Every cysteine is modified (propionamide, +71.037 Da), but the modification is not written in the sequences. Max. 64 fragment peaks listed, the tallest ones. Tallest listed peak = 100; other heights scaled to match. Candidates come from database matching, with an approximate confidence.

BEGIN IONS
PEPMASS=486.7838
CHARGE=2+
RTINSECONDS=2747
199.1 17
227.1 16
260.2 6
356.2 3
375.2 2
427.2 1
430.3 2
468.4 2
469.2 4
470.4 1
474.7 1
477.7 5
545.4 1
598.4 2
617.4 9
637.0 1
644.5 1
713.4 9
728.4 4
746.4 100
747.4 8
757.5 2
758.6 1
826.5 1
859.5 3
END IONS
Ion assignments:
199.1,a2
227.1,b2
260.2,y2
356.2,b3
375.2,y3
477.7,parent-H2O++
598.4,b5
617.4,y5
713.4,b6
728.4,y6-H2O
746.4,y6
747.4,y6 13C
826.5,b7
859.5,y7
Possible peptides: {"LIEELDLK": "99%"}
Formula: C44H77N9O15
Monoisotopic mass: 971.5539 Da
Share of listed intensity explained: 91%
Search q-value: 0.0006

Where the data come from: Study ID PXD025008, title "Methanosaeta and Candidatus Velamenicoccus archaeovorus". Sample details: run type: fraction series; organism: Methanosaeta and Candidatus Velamenicoccus archaeovorus (enrichment culture); material: cells; medium: methanogenic medium with limonene as carbon source; fraction: gel slice 02. Enzyme used for proteolysis: trypsin. The measurements used LTQ Orbitrap Velos as the mass spectrometer and CID for fragmentation. MS2 resolution: low (0.5 m/z tolerance).